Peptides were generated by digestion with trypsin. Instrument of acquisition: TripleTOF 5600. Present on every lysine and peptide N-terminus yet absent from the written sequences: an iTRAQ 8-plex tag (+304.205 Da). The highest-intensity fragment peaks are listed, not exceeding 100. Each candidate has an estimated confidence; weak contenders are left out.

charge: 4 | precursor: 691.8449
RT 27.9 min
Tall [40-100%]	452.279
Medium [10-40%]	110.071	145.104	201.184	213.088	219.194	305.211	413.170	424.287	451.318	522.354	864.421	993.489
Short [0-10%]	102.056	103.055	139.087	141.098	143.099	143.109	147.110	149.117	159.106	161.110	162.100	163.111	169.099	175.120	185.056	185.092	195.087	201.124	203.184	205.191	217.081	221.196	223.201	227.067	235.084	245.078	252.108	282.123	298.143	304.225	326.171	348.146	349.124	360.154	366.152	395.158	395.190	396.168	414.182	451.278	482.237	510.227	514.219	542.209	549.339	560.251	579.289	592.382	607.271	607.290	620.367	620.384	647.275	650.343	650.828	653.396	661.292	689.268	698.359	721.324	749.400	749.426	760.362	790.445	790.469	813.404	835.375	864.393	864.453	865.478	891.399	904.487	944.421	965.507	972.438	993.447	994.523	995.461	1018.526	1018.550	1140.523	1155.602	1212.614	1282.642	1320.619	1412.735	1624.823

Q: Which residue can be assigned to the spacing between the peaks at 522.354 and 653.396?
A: With a residue mass of 131.040, methionine (M) matches the gap of 131.042.

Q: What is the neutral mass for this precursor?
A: A neutral mass of 2763.350 Da follows from (m/z − 1.00728) × 4.

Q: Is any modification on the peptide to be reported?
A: No modification to report.

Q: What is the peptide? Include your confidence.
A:
1) FPAEDEFPDLSGHNNHMAK (99%)

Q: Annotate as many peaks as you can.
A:
102.056	imm E
110.071	imm H
169.099	PA internal
185.092	PD-CO internal
195.087	GH internal
201.124	LS internal
213.088	PD internal
217.081	ED-CO internal
227.067	ED-H2O internal
245.078	ED internal
252.108	HN internal
305.211	cleaved tag
326.171	PDL internal
360.154	FPD internal
366.152	HNN internal
413.170	PAED internal
424.287	a1
451.318	y1
452.279	b1
522.354	y2
542.209	PAEDE internal
549.339	b2
592.382	a3
620.367	b3
650.343	y9++
653.396	y3
698.359	y10-NH3++
749.426	b4
790.445	y4
864.453	b5
904.487	y5
993.489	b6
1018.550	y6
1155.602	y7
1212.614	y8
1282.642	y9-NH3
1412.735	y10
1624.823	y12

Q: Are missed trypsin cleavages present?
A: No, none.